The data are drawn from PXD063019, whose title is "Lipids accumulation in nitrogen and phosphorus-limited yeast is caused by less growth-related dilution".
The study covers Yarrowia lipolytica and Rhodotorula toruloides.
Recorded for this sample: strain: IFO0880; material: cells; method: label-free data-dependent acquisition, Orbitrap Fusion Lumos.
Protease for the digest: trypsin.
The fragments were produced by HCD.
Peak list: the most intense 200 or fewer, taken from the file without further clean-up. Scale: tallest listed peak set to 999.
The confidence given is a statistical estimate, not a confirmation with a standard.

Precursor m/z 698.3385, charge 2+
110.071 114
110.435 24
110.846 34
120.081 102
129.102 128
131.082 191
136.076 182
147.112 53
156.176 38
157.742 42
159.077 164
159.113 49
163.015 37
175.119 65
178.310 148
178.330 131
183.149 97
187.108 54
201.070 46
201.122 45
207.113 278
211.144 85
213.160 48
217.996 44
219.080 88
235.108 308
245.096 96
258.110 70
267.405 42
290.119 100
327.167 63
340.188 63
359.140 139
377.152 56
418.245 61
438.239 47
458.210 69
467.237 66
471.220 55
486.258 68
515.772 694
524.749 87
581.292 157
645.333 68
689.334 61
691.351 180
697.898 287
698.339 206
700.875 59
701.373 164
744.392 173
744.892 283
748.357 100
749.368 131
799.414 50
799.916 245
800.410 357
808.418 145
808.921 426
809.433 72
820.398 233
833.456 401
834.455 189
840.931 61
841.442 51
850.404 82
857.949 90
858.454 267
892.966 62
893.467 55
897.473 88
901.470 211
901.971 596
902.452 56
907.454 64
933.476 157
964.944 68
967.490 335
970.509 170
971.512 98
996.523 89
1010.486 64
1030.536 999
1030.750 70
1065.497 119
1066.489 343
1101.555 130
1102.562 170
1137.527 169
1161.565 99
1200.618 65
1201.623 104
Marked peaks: 175.12 [y1], 418.25 [y4], 691.35 [y6], 820.40 [y7], 933.48 [y8], 467.24 [y8++], 1030.54 [y9], 515.77 [y9++], 1161.57 [y10], 581.29 [y10++], 235.11 [b2], 207.11 [a2], 689.33 [p-H2O++], 698.34 [p++], 340.19 [int PLE], 136.08 [immonium Y]
Call: AYMPLESWTAAR [firm, 99%]
Modified residues: none | Elemental formula: C63H94N16O18S | Precursor error: -2.0 ppm | Matched intensity: 29% | Cleavages seen: 7 of 11 | Protein's organism: Rhodotorula toruloides | Measured neutral mass: 1394.662 Da | Order not shown by the fragments: A1-Y2, S7-W8, T9-A11